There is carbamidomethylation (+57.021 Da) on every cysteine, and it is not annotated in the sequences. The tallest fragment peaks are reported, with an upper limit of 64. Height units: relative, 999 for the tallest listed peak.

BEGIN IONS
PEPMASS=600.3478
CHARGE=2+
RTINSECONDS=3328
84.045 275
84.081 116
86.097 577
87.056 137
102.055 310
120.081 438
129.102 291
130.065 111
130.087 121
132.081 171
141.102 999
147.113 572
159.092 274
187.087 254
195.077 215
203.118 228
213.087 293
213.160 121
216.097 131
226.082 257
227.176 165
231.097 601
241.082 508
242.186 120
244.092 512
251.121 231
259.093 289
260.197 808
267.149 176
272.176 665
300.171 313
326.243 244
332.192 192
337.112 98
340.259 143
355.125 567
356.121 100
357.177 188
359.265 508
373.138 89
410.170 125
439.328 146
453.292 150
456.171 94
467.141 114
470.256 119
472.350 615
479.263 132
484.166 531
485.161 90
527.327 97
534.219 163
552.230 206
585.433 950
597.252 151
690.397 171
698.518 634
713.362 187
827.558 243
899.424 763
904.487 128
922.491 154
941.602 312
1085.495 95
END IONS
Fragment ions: y1 +K at 147.11; y2 +L at 260.20; y3 +V at 359.27; y4 +L at 472.35; y5 +I at 585.43; y6 +I at 698.52; y7 +E at 827.56; y8 +N at 941.60; b2 +EE at 259.09; b3 +N at 373.14; y1-H2O at 129.10; y1-NH3 at 130.09; y2-H2O at 242.19; b2-H2O at 241.08; b3-H2O at 355.13; b4-H2O at 484.17; b5-H2O at 597.25; b8-H2O at 922.49; a1 at 102.06; a2 at 231.10; internal-LV at 213.16; internal-EN-CO at 216.10; internal-EN-H2O at 226.08; internal-II at 227.18; internal-EN at 244.09; internal-ILV at 326.24; internal-IIL at 340.26; internal-NEI at 357.18; internal-IILV at 439.33; imm. E-H2O at 84.05; imm. K-NH3 at 84.08; imm. L/I at 86.10; imm. N at 87.06
Call: EENEIILVLK (prob. 0.99)
Modified residues: none; Formula: C54H94N12O18; Monoisotopic mass: 1198.6809 Da; Error: +0.1 ppm; Share of listed intensity explained: 61%; Bond coverage: 8 of 9; Species: Psylliodes chrysocephalus; Precursor neutral mass: 1198.681 Da; Residues whose order the peaks leave open: none
Likely co-fragmented peptide: LWGESFFNAK, charge 2, m/z 599.80; its peaks: b2 at 300.17; y3 at 332.19; y4 at 479.26; y6 at 713.36; y8 at 899.42

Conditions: The sample comes from Psylliodes chrysocephalus. The enzyme used for digestion was trypsin. Instrument and fragmentation method: Q Exactive, HCD.